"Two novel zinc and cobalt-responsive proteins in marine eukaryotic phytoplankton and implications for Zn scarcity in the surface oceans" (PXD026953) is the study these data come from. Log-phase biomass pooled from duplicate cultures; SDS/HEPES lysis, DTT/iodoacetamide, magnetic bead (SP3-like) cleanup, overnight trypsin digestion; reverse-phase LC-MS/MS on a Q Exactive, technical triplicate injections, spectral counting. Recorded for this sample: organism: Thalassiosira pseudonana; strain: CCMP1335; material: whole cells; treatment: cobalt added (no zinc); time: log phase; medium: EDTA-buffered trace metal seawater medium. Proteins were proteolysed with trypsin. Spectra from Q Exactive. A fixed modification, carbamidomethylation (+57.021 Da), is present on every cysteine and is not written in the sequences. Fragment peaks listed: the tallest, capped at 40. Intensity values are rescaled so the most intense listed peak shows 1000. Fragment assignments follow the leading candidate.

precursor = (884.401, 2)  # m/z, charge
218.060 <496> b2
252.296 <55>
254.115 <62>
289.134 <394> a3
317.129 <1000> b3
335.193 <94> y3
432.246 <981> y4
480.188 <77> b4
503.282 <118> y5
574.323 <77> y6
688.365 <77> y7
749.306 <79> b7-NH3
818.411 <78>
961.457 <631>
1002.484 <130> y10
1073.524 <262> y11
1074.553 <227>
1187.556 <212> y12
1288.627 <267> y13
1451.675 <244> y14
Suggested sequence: CGVYTNAGQENAAPSTK (near certain, 99%)
Mods: only the fixed ones | Matched intensity: 81% | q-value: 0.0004 | Protein match: Glutamine--fructose-6-phosphate aminotransferase [isomerizing] (GFA_2, B8CDW8) | Position in protein: 478-494 | Order taken from the database: C1-G2, G8-E10, S15-K17